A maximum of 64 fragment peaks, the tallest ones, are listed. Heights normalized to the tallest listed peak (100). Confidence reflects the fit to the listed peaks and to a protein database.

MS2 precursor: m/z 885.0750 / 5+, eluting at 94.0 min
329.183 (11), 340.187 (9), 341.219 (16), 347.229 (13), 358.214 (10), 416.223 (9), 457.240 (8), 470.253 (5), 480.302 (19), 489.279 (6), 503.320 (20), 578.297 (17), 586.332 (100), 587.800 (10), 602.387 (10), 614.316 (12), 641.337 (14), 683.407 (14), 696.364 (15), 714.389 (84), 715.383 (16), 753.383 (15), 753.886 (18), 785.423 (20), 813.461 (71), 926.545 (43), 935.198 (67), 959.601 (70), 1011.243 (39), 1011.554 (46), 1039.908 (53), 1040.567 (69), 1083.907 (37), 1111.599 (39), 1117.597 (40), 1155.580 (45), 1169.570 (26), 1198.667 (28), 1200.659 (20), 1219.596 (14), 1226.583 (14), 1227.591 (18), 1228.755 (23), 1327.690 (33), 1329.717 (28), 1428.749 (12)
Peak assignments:
347.229 → y3
503.320 → y5
602.387 → y6
959.601 → y9
480.302 → y9^2+
1228.755 → y12
683.407 → y13^2+
935.198 → y26^3+
1039.908 → y29^3+
329.183 → b3
457.240 → b4
714.389 → b6
785.423 → b7
1200.659 → y22-H2O^2+
696.364 → b6-H2O
1155.580 → b10-H2O
578.297 → b10-H2O^2+
358.214 → int. PFL
Putative IDs:
#1 TNIQKEATWTMSNITAGRQDQIQQVVNHGLVPFLVGVLSK - 0.90
Theoretical neutral mass: 4420.3325 Da
Bond coverage: 12 of 39
Protein match: Importin subunit alpha-1 (Kpna2, P52293)
Protein positions: 349-388
Residues the ladder does not order: T1-I3, K5-E6, T8-M11, S12-I14, T15-N27, G29-V31, P32-L34, G36-V37, L38-K40

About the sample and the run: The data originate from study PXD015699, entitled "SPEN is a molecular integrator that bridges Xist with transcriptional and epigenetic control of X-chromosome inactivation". Species: Mus musculus. Conditions of this sample: material: nuclear extract; extract: GFP-trap immunoprecipitate. Enzyme: trypsin. The measurements used Q Exactive HF-X as the mass spectrometer and HCD for fragmentation.